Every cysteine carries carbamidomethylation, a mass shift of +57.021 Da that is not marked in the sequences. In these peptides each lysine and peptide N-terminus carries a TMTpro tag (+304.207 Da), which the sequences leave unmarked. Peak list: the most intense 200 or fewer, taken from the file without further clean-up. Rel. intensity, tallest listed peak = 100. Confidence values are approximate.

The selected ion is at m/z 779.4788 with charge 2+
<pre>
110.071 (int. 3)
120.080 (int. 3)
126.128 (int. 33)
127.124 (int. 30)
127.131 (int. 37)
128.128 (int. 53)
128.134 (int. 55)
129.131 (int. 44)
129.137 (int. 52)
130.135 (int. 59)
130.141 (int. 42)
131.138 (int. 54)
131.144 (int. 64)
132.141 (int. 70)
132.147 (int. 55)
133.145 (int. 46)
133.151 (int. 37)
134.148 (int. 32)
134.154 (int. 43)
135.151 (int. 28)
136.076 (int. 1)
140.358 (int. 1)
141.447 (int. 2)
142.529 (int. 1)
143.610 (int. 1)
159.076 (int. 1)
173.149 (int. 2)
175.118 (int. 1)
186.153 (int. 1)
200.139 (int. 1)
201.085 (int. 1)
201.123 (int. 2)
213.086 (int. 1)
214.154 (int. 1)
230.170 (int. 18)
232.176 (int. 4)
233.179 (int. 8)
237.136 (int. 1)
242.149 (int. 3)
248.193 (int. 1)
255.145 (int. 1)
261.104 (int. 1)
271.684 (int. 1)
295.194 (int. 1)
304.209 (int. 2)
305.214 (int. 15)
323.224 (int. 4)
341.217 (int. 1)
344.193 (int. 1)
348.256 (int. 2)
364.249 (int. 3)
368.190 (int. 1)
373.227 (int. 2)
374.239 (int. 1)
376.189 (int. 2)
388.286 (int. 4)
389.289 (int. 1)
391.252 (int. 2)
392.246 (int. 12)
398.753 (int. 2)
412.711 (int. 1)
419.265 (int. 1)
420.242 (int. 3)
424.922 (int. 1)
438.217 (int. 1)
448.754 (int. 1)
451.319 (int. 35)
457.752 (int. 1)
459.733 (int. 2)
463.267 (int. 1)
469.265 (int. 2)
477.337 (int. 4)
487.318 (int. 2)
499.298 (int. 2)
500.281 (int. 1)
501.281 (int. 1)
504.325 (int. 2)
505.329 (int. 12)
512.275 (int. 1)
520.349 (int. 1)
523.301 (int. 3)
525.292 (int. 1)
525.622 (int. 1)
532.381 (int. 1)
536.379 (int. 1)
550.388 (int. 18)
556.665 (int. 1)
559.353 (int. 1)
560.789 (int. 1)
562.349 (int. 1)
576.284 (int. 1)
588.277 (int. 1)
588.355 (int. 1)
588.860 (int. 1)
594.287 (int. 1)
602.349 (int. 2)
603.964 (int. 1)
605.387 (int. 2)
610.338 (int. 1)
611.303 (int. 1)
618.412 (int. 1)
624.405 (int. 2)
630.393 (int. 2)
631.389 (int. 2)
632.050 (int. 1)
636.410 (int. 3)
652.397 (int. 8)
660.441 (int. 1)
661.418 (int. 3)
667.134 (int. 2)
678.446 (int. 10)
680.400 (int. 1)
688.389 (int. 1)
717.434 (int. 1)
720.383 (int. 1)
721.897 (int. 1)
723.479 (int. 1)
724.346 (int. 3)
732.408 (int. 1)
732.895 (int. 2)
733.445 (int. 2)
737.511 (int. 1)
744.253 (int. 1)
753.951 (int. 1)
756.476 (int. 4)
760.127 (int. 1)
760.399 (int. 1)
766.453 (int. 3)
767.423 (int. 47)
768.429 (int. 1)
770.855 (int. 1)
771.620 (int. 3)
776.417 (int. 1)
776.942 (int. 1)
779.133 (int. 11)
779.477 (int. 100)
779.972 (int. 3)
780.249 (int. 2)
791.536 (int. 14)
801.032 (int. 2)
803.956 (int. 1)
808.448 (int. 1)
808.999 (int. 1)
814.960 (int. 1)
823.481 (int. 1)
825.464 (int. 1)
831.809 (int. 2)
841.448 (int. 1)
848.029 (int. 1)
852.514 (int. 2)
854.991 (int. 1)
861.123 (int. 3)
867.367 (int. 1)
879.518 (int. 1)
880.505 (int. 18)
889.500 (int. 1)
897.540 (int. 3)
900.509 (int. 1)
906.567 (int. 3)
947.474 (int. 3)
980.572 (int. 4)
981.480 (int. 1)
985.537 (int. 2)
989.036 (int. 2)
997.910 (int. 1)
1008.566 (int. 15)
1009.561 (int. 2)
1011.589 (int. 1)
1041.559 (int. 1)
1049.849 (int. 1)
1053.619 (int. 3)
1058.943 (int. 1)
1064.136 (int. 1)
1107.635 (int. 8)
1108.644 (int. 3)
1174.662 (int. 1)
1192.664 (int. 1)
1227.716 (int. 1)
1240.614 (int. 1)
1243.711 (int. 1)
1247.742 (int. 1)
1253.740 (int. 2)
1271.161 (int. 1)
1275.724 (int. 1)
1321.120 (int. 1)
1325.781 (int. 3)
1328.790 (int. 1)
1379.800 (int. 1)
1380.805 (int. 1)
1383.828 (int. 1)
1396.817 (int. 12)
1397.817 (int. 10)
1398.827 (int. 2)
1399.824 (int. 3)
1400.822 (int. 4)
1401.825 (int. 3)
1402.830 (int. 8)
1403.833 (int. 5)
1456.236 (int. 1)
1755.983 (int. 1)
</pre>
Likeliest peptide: SLFDIQVK
Confidence: 99%
Precursor mass error: +0.5 ppm | Explained intensity: 81% | Backbone bonds with an ion: 7 of 7 | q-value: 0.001 | Taxon: Homo sapiens | Neutral mass: 1556.943 Da
Assigned peaks: 120.080 imm. F | 126.128 reporter | 127.124 reporter | 127.131 reporter | 128.128 reporter | 128.134 reporter | 129.131 reporter | 129.137 reporter | 130.135 reporter | 130.141 reporter | 131.138 reporter | 131.144 reporter | 132.141 reporter | 132.147 reporter | 133.145 reporter | 133.151 reporter | 134.148 reporter | 134.154 reporter | 135.151 reporter | 214.154 IQ-CO internal | 242.149 IQ internal | 305.214 intact tag | 341.217 IQV internal | 364.249 a1 | 376.189 LFD internal | 392.246 b1 | 451.319 y1 | 477.337 a2 | 487.318 b2-H2O | 505.329 b2 | 532.381 y2-H2O | 550.388 y2 | 624.405 a3 | 652.397 b3 | 661.418 y3-NH3 | 678.446 y3 | 767.423 b4 | 768.429 b4 M+1 | 779.477 parent^2+ | 779.972 parent^2+ M+1 | 791.536 y4 | 852.514 a5 | 880.505 b5 | 980.572 a6 | 1008.566 b6 | 1009.561 b6 M+1 | 1053.619 y6 | 1107.635 b7 | 1108.644 b7 M+1

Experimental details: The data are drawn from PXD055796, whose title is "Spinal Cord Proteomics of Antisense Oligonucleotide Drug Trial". The sample originates from Homo sapiens. Proteins were proteolysed with trypsin. MS2 spectra: HCD, acquired on Orbitrap Astral.